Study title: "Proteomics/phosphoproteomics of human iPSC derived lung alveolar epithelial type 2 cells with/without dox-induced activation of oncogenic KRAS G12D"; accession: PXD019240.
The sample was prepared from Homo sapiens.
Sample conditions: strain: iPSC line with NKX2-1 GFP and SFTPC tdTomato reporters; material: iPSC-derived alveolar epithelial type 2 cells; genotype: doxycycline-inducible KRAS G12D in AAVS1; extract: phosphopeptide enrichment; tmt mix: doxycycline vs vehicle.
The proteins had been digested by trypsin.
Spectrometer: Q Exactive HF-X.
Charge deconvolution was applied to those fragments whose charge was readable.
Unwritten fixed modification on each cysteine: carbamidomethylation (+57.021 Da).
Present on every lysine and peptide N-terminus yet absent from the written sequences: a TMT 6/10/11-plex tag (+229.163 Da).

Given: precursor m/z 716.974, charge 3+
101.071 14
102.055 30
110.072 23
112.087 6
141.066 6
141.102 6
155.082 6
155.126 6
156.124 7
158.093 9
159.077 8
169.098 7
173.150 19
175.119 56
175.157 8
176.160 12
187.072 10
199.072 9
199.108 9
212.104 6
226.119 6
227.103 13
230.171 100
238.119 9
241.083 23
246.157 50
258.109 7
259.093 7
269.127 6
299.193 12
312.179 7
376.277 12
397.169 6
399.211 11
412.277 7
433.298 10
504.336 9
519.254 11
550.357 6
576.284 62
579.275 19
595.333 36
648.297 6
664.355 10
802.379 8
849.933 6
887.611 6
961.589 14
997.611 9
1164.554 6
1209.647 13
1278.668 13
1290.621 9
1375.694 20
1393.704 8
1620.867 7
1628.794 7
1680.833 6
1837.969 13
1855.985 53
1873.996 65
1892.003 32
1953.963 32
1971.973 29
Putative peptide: S(+79.97)LS(+79.97)PLGGRDDS(+79.97)PVSHR (very strong)
Modifications: phosphorylation on S1, phosphorylation on S3 and phosphorylation on S11; Chemical formula: C77[13C]4H137N25[15N]O36P3; Calculated mass: 2147.9006 Da; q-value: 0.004; Species: Homo sapiens; Observed mass: 2147.900 Da
Fragment assignments: 110.07 [immonium H]; 112.09 [immonium R-NH3]; 158.09 [y1-NH3]; 175.12 [y1]; 230.17 [whole tag]; 312.18 [y2]; 397.17 [b1]; 399.21 [y3]; 412.28 [b2-H3PO4]; 579.28 [b8^2+]; 595.33 [y5]; 664.36 [y6-H3PO4]; 1164.55 [y11-H3PO4]